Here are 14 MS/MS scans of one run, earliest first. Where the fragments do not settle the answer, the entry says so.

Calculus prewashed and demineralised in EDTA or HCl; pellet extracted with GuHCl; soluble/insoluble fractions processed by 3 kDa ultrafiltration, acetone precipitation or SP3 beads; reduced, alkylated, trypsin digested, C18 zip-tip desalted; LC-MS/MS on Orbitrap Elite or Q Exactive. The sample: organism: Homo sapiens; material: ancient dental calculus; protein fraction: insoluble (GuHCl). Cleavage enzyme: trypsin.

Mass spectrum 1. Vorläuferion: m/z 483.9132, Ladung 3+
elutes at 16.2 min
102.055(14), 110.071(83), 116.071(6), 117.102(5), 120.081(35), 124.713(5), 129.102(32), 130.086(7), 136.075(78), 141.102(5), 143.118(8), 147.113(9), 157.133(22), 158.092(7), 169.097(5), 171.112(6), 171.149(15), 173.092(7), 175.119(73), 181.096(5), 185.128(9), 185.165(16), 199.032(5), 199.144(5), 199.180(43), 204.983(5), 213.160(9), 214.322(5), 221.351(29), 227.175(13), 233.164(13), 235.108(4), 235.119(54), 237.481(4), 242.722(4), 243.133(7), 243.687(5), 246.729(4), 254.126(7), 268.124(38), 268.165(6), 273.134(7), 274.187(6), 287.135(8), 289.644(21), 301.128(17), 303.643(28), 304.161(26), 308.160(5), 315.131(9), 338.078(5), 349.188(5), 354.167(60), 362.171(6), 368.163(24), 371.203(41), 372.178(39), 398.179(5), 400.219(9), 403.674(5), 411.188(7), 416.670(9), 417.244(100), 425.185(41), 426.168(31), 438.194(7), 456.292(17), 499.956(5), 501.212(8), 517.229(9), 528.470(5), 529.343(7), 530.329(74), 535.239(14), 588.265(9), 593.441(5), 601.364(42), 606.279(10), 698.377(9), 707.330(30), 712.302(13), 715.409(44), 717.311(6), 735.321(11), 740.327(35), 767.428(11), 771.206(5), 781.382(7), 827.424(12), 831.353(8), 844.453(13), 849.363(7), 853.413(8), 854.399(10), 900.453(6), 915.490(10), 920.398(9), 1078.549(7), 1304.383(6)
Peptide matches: unknown

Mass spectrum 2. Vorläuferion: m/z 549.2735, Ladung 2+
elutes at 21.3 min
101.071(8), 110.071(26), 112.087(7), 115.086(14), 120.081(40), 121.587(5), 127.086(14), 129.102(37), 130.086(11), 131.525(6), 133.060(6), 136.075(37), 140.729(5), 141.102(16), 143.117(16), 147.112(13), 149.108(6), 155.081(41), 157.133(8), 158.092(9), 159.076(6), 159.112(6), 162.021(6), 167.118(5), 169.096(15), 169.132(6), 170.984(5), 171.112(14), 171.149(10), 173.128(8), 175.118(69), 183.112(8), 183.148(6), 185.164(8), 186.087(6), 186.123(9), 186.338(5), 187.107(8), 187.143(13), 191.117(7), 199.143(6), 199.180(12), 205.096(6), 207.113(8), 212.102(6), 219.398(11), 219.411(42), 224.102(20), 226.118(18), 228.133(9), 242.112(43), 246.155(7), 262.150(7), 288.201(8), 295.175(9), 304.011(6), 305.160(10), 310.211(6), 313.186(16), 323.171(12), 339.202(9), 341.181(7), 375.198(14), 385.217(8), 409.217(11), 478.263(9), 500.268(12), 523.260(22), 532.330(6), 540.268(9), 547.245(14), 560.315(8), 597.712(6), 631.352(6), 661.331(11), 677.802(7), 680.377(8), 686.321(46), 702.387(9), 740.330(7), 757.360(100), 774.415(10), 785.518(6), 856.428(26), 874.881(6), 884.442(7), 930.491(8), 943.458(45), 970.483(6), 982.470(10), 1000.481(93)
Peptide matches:
1. PGSVAYNFSR	0.99
Peak assignments: [(175.118, "y1"), (262.150, "y2"), (409.217, "y3"), (523.260, "y4"), (686.321, "y5"), (757.360, "y6"), (856.428, "y7"), (943.458, "y8"), (1000.481, "y9"), (155.081, "b2"), (242.112, "b3"), (341.181, "b4"), (158.092, "y1-NH3"), (740.330, "y6-NH3"), (982.470, "y9-H2O"), (224.102, "b3-H2O"), (323.171, "b4-H2O"), (127.086, "a2"), (313.186, "a4"), (540.268, "precursor-H2O 2+"), (143.117, "internal VA-CO"), (159.112, "internal SV-CO"), (169.096, "internal SV-H2O"), (171.112, "internal VA"), (187.107, "internal SV"), (112.087, "imm(R-NH3)"), (120.081, "imm(F)"), (136.075, "imm(Y)")]

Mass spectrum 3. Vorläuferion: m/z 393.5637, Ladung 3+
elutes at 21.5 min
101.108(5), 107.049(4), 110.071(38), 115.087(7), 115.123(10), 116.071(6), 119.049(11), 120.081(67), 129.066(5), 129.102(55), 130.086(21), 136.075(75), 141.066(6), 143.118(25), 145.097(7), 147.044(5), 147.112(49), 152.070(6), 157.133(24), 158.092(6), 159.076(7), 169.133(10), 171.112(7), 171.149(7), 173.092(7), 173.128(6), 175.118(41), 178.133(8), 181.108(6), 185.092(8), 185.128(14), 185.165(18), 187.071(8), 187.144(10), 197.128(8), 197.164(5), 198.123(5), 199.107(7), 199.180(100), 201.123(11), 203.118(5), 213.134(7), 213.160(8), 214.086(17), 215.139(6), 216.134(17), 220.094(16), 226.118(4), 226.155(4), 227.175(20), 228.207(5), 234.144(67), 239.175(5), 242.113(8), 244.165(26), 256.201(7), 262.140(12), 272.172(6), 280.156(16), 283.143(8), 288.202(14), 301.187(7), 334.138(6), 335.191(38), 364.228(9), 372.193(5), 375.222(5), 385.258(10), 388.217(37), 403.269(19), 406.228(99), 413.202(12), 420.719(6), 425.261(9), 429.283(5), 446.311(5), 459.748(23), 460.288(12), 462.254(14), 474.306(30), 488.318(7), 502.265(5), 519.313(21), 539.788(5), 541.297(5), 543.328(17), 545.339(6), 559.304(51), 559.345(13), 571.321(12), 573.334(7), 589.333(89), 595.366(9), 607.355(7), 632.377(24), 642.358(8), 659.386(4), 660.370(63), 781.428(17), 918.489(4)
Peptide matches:
1. K[Methyl]LFADAIATSK	0.90
Peak assignments: [(147.112, "y1"), (234.144, "y2"), (335.191, "y3"), (406.228, "y4"), (519.313, "y5"), (256.201, "b2"), (403.269, "b3"), (474.306, "b4"), (589.333, "b5"), (660.370, "b6"), (129.102, "y1-H2O"), (130.086, "y1-NH3"), (216.134, "y2-H2O"), (388.217, "y4-H2O"), (239.175, "b2-NH3"), (385.258, "b3-H2O"), (571.321, "b5-H2O"), (642.358, "b6-H2O"), (115.123, "a1"), (228.207, "a2"), (446.311, "a4"), (632.377, "a6"), (145.097, "internal AT-CO"), (157.133, "internal AI-CO"), (159.076, "internal AD-CO"), (173.092, "internal AT"), (185.128, "internal AI"), (187.071, "internal AD"), (334.138, "internal FAD"), (101.108, "imm(K)"), (120.081, "imm(F)")]

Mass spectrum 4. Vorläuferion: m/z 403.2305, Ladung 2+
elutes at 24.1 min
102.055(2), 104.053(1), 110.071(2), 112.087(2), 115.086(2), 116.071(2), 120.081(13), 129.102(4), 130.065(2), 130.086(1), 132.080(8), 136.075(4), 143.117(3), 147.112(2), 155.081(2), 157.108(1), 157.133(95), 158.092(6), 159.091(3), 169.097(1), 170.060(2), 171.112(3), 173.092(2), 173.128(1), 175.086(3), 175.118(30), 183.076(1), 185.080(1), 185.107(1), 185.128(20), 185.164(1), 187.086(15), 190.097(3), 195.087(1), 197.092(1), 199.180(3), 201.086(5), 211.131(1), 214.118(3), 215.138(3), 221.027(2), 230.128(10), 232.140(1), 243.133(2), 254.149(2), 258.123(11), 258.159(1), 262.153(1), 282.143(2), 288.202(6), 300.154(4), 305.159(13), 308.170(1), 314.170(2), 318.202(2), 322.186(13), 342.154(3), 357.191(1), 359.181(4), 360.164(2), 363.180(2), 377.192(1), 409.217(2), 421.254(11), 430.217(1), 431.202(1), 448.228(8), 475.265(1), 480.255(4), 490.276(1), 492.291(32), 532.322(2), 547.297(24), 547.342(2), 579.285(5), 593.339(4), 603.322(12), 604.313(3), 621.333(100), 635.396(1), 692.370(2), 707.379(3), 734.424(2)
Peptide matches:
1. ALEFVAR	0.60
Peak assignments: [(175.118, "y1"), (492.291, "y4"), (621.333, "y5"), (734.424, "y6"), (185.128, "b2"), (314.170, "b3"), (157.108, "y1-H2O"), (158.092, "y1-NH3"), (475.265, "y4-NH3"), (603.322, "y5-H2O"), (157.133, "a2"), (143.117, "internal VA-CO"), (171.112, "internal VA"), (215.138, "internal LE-CO"), (243.133, "internal LE"), (102.055, "imm(E)"), (112.087, "imm(R-NH3)"), (120.081, "imm(F)")]

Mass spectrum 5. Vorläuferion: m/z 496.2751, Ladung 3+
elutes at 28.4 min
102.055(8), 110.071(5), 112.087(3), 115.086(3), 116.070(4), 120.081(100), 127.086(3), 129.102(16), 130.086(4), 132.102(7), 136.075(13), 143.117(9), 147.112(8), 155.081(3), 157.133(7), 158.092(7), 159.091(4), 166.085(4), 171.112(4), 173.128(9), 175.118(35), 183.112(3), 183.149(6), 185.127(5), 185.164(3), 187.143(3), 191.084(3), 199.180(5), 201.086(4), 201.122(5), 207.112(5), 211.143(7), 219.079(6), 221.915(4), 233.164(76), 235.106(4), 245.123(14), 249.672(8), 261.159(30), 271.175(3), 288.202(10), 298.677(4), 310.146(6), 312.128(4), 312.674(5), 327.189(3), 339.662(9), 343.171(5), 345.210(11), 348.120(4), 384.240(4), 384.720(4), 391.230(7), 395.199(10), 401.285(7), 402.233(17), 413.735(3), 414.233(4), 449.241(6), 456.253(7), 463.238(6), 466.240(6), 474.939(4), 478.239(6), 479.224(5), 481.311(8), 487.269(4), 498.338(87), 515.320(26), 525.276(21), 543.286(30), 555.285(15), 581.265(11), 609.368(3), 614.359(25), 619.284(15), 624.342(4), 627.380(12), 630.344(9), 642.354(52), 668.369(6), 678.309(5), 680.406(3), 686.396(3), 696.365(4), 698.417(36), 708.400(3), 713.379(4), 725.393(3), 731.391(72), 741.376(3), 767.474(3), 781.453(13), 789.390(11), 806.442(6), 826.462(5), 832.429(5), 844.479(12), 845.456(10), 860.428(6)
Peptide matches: no peptide assigned

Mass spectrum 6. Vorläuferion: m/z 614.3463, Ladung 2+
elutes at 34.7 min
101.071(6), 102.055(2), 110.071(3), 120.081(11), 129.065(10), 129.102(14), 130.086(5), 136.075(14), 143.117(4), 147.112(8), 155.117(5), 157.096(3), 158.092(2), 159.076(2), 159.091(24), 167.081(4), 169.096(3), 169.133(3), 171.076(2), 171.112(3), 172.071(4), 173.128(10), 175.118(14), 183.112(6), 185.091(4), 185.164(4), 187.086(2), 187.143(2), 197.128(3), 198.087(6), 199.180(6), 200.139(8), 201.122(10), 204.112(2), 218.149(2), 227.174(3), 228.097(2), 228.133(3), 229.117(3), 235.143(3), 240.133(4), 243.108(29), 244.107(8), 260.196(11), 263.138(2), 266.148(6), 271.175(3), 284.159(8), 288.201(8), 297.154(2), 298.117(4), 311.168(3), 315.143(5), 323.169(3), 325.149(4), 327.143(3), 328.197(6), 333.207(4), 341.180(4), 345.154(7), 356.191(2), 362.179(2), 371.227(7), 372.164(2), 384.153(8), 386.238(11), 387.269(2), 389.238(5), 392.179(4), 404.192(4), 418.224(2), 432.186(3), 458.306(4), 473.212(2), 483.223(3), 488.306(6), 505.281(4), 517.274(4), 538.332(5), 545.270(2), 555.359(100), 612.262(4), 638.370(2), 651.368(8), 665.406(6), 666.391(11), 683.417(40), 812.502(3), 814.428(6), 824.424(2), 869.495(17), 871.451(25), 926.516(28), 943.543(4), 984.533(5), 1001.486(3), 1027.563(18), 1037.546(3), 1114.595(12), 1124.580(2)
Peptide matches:
1. LSTGWQPAVLR	0.99
Peak assignments: [(175.118, "y1"), (288.201, "y2"), (387.269, "y3"), (458.306, "y4"), (555.359, "y5"), (683.417, "y6"), (869.495, "y7"), (926.516, "y8"), (1027.563, "y9"), (1114.595, "y10"), (201.122, "b2"), (545.270, "b5"), (158.092, "y1-NH3"), (271.175, "y2-NH3"), (538.332, "y5-NH3"), (666.391, "y6-NH3"), (505.281, "y9-H2O 2+"), (183.112, "b2-H2O"), (284.159, "b3-H2O"), (341.180, "b4-H2O"), (173.128, "a2"), (517.274, "a5"), (143.117, "internal AV-CO"), (159.076, "internal TG"), (169.096, "internal PA"), (171.112, "internal AV"), (244.107, "internal GW"), (297.154, "internal QPA"), (315.143, "internal WQ"), (327.143, "internal TGW-H2O"), (345.154, "internal TGW"), (372.164, "internal GWQ"), (432.186, "internal STGW"), (473.212, "internal TGWQ"), (101.071, "imm(Q)"), (159.091, "imm(W)")]

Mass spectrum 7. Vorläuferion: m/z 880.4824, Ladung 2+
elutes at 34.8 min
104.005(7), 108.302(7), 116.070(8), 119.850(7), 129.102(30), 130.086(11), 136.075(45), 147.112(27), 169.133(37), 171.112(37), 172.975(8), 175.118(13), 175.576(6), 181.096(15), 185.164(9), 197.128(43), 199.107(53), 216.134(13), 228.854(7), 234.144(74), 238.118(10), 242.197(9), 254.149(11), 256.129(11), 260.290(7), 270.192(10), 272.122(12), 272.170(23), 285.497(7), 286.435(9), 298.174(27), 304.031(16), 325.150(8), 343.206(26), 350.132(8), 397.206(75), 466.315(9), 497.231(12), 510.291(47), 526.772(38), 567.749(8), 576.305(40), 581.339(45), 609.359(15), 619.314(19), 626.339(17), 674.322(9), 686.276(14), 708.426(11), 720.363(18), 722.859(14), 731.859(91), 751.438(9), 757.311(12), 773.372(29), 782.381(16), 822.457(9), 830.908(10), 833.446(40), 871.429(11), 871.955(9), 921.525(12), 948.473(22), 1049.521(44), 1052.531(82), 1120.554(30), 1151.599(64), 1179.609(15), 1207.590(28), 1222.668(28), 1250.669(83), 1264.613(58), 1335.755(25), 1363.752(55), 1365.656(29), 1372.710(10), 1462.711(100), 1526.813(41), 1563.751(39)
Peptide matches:
1. R[Methyl]VPVDVAEGDVVIYSK	0.80
2. RVPVD[Methyl]VAEGDVVIYSK	0.05
The doubt is over which residue is modified.
Peak assignments for the leading candidate: [(147.112, "y1"), (234.144, "y2"), (397.206, "y3"), (510.291, "y4"), (609.359, "y5"), (708.426, "y6"), (270.192, "b2"), (466.315, "b4"), (581.339, "b5"), (751.438, "b7"), (1052.531, "b10"), (526.772, "b10 2+"), (1151.599, "b11"), (576.305, "b11 2+"), (1250.669, "b12"), (1363.752, "b13"), (1526.813, "b14"), (129.102, "y1-H2O"), (130.086, "y1-NH3"), (216.134, "y2-H2O"), (242.197, "a2"), (1222.668, "a12"), (1335.755, "a13"), (169.133, "internal VP-CO"), (171.112, "internal VA"), (197.128, "internal VP"), (272.122, "internal GDV"), (136.075, "imm(Y)")]

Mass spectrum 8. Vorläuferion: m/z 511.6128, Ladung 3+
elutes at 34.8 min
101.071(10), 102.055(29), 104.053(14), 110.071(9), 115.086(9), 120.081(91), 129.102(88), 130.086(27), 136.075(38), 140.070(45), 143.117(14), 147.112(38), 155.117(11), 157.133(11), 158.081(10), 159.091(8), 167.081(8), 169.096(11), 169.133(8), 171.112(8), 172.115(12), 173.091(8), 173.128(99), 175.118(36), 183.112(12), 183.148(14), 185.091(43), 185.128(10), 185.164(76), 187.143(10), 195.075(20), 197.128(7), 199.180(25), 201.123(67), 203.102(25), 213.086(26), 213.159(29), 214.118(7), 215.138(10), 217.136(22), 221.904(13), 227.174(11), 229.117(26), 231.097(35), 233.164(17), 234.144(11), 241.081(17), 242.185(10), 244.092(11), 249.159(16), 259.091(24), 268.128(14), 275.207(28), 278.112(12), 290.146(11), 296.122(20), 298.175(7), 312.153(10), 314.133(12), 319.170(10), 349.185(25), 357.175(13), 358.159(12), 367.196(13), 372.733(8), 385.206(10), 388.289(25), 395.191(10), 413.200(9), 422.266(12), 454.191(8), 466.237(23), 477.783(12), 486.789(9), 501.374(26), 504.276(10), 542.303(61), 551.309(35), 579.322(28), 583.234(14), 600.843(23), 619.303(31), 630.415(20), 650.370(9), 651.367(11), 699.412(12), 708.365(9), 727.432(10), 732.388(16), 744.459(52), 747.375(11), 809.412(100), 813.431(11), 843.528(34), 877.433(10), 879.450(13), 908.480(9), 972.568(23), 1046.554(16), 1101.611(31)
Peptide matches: no peptide assigned

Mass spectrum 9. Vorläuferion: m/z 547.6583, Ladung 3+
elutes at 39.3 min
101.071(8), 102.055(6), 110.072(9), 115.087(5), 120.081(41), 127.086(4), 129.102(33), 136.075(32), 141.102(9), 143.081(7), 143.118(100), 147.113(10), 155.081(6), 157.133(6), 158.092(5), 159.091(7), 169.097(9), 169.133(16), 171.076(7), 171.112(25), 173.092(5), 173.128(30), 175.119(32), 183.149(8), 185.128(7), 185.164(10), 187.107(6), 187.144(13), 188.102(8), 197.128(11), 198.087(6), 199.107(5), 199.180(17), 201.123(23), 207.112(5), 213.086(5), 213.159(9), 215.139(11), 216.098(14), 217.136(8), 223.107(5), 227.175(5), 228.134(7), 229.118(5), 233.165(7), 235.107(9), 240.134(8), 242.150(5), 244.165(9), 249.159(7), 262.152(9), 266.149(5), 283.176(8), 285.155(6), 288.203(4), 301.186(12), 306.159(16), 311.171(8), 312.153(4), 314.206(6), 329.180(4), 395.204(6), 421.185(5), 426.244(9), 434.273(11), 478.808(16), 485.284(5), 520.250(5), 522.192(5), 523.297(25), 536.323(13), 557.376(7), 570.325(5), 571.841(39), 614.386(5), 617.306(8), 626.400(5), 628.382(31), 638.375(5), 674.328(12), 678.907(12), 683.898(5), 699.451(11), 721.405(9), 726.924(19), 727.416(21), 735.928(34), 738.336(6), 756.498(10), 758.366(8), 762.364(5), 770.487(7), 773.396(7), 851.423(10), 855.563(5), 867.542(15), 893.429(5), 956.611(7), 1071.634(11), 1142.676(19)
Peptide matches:
1. GLNTLADTVK[Methyl]VTLGPK	0.90
Peak assignments: [(147.113, "y1"), (244.165, "y2"), (301.186, "y3"), (614.386, "y6"), (756.498, "y7"), (855.563, "y8"), (956.611, "y9"), (478.808, "y9 2+"), (1071.634, "y10"), (536.323, "y10 2+"), (1142.676, "y11"), (571.841, "y11 2+"), (628.382, "y12 2+"), (678.907, "y13 2+"), (735.928, "y14 2+"), (171.112, "b2"), (285.155, "b3"), (570.325, "b6"), (129.102, "y1-H2O"), (283.176, "y3-H2O"), (249.159, "y5-H2O 2+"), (726.924, "y14-H2O 2+"), (727.416, "y14-NH3 2+"), (143.118, "a2"), (311.171, "internal LNT-H2O"), (314.206, "internal VTL"), (329.180, "internal LNT")]

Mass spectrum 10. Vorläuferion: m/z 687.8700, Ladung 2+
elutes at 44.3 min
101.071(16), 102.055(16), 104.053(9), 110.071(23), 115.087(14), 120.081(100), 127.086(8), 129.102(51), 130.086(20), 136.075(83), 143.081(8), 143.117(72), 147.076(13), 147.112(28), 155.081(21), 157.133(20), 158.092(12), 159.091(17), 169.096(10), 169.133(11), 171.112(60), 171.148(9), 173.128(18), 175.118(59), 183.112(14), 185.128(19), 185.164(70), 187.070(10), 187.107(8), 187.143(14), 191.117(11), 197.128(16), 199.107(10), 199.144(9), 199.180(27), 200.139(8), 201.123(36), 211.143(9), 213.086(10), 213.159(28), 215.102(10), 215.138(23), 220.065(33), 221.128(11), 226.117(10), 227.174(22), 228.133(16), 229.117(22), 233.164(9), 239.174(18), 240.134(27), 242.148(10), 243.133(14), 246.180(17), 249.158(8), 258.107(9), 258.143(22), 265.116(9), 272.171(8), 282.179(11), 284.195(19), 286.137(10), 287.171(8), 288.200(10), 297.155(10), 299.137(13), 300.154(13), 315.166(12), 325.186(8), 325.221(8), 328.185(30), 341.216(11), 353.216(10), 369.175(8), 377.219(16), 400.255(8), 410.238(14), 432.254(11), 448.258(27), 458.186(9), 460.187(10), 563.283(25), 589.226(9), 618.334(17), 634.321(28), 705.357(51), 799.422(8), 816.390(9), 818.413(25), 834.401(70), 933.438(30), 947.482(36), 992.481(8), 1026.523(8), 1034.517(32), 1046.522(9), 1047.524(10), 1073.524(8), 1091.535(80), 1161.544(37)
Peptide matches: no confident match

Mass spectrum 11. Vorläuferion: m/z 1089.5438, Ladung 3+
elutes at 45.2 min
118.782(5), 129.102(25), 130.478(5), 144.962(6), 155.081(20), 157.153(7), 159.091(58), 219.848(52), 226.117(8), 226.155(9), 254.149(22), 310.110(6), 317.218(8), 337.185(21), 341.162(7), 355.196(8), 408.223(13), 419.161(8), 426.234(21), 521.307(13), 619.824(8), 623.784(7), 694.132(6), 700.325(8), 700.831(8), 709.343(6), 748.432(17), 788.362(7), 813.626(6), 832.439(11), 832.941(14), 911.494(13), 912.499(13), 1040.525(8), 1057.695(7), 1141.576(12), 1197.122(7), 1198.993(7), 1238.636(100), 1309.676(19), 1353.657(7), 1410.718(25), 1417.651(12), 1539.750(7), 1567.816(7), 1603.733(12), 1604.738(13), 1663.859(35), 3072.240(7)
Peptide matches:
1. KN[Deamidated]PGIVM[Oxidation]AAEESTAWPGVTAPTEYGGLGFGLK selected as M+1	0.50
2. KNP[Oxidation]GIVMAAEESTAWPGVTAPTEYGGLGFGLK selected as M+2	0.25
3. KNPGIVM[Oxidation]AAEESTAWPGVTAPTEYGGLGFGLK selected as M+2	0.10
Peak assignments for the leading candidate: [(317.218, "y3"), (521.307, "y5"), (748.432, "y8"), (911.494, "y9"), (1040.525, "y10"), (1141.576, "y11"), (1238.636, "y12"), (619.824, "y12 2+"), (1309.676, "y13"), (1410.718, "y14"), (1663.859, "y17"), (832.439, "y17 2+"), (129.102, "y1-H2O"), (226.117, "b2-H2O"), (700.325, "b14-NH3 2+"), (155.081, "internal PG"), (254.149, "internal PGV"), (341.162, "internal WPG"), (355.196, "internal PGVT"), (426.234, "internal PGVTA"), (159.091, "imm(W)"), (700.831, "b14-NH3 2+ isotope"), (832.941, "y17 2+ isotope"), (912.499, "y9 isotope")]

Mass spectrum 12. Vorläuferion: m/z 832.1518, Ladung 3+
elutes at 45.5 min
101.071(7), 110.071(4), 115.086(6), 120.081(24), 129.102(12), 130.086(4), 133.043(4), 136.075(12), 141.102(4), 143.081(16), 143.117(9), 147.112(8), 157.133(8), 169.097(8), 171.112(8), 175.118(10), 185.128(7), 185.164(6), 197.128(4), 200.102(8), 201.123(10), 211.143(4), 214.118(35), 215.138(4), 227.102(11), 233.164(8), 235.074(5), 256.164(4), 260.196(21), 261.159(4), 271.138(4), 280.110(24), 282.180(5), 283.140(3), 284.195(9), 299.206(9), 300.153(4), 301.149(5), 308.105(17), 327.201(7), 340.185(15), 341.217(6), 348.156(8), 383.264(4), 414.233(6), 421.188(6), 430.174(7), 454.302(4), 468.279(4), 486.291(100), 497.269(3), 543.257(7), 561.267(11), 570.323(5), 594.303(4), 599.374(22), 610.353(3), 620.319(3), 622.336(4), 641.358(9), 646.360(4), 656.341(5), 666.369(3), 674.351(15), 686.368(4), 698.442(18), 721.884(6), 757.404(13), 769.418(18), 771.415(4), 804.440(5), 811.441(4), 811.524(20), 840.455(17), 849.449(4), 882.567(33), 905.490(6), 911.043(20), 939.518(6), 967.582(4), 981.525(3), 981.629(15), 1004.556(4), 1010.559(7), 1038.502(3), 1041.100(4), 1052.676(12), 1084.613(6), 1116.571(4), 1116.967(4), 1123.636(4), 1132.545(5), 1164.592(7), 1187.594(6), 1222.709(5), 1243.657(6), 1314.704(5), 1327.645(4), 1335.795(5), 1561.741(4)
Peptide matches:
1. AAALSM[Oxidation]IPTK[Methyl]TGAAQAVALVIPELK	0.80
Peak assignments: [(147.112, "y1"), (260.196, "y2"), (486.291, "y4"), (599.374, "y5"), (698.442, "y6"), (811.524, "y7"), (882.567, "y8"), (981.629, "y9"), (1052.676, "y10"), (911.043, "y18 2+"), (967.582, "y19 2+"), (1041.100, "y20 2+"), (1084.613, "y21 2+"), (143.081, "b2"), (214.118, "b3"), (327.201, "b4"), (414.233, "b5"), (561.267, "b6"), (674.351, "b7"), (1243.657, "b13"), (622.336, "b13 2+"), (1314.704, "b14"), (721.884, "b15 2+"), (757.404, "b16 2+"), (129.102, "y1-H2O"), (130.086, "y1-NH3"), (468.279, "y4-H2O"), (497.269, "b6-CH4SO"), (543.257, "b6-H2O"), (610.353, "b7-CH4SO"), (656.341, "b7-H2O"), (939.518, "b20-H2O 2+"), (115.086, "a2"), (299.206, "a4"), (646.360, "a7"), (143.117, "internal AV-CO"), (157.133, "internal AL-CO"), (171.112, "internal AV"), (185.128, "internal AL"), (200.102, "internal AQ"), (201.123, "internal LS"), (211.143, "internal IP"), (227.102, "internal PE"), (235.074, "internal SM[Oxidation]"), (256.164, "internal AAL"), (271.138, "internal AAQ"), (284.195, "internal VAL"), (301.149, "internal TGAA"), (340.185, "internal IPE"), (341.217, "internal PTK[Methyl]"), (348.156, "internal LSM[Oxidation]"), (383.264, "internal VALV"), (454.302, "internal IPTK[Methyl]"), (570.323, "internal PTK[Methyl]TGA"), (101.071, "imm(Q)")]

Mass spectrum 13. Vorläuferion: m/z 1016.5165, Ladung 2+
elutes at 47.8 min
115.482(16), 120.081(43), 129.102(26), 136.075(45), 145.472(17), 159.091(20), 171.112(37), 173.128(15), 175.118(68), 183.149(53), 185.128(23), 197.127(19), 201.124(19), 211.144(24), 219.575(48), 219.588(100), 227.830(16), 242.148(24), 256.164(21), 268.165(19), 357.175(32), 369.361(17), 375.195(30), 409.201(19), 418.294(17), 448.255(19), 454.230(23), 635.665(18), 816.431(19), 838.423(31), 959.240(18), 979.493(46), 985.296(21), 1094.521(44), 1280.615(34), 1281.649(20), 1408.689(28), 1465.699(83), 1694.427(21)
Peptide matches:
1. IGADPLGGASVDYWGAIAE[Methyl]R	0.35
Peak assignments: [(175.118, "y1"), (816.431, "y7"), (979.493, "y8"), (1094.521, "y9"), (1280.615, "y11"), (1408.689, "y13"), (1465.699, "y14"), (838.423, "y16 2+"), (171.112, "b2"), (242.148, "b3"), (357.175, "b4"), (454.230, "b5"), (183.149, "internal PL-CO"), (185.128, "internal AI"), (211.144, "internal PL"), (256.164, "internal AIA"), (268.165, "internal PLG"), (136.075, "imm(Y)"), (159.091, "imm(W)")]

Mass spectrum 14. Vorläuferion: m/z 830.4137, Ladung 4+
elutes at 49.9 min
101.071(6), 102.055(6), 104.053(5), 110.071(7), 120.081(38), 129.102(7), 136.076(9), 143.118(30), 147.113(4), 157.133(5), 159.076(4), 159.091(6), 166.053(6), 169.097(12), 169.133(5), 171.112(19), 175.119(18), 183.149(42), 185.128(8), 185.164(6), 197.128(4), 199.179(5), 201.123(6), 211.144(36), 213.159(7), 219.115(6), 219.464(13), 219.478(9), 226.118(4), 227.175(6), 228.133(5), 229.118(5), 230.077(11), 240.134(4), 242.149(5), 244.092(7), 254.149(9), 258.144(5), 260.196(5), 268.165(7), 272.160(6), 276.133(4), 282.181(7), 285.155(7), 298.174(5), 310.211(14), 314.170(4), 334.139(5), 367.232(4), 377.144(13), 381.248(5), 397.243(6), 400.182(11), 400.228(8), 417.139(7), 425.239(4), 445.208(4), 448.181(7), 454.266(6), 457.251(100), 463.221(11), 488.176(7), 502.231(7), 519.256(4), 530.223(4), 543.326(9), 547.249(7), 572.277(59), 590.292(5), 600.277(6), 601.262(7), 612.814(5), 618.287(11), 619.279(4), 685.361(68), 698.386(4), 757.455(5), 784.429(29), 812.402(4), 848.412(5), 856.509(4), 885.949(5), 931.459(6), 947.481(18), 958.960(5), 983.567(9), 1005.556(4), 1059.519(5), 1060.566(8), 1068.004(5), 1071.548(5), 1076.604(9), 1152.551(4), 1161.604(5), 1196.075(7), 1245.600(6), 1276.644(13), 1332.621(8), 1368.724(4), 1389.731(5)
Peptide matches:
1. GLNDFAPIVSGIMTTIHAFTGDQM[Oxidation]PLDGPQR selected as M+3	0.55
2. GLNDFAPIVSGIM[Oxidation]TTIHAFTGDQMPLDGPQR selected as M+3	0.25
3. GLNDFAPIVSGIMTTIHAFTGDQMP[Oxidation]LDGPQR selected as M+3	0.10
The doubt is over which residue is modified.
Peak assignments for the leading candidate: [(175.119, "y1"), (400.228, "y3"), (457.251, "y4"), (572.277, "y5"), (685.361, "y6"), (171.112, "b2"), (285.155, "b3"), (400.182, "b4"), (547.249, "b5"), (618.287, "b6"), (1071.548, "b11"), (530.223, "b5-NH3"), (600.277, "b6-H2O"), (601.262, "b6-NH3"), (143.118, "a2"), (519.256, "a5"), (590.292, "a6"), (240.134, "internal SGI-H2O"), (258.144, "internal SGI"), (282.181, "internal API"), (310.211, "internal PIV"), (334.139, "internal DFA"), (377.144, "internal NDF"), (381.248, "internal APIV"), (397.243, "internal PIVS"), (448.181, "internal NDFA"), (454.266, "internal PIVSG"), (488.176, "internal DQM[Oxidation]P"), (101.071, "imm(Q)"), (104.053, "imm(M)"), (110.071, "imm(H)"), (120.081, "imm(F)")]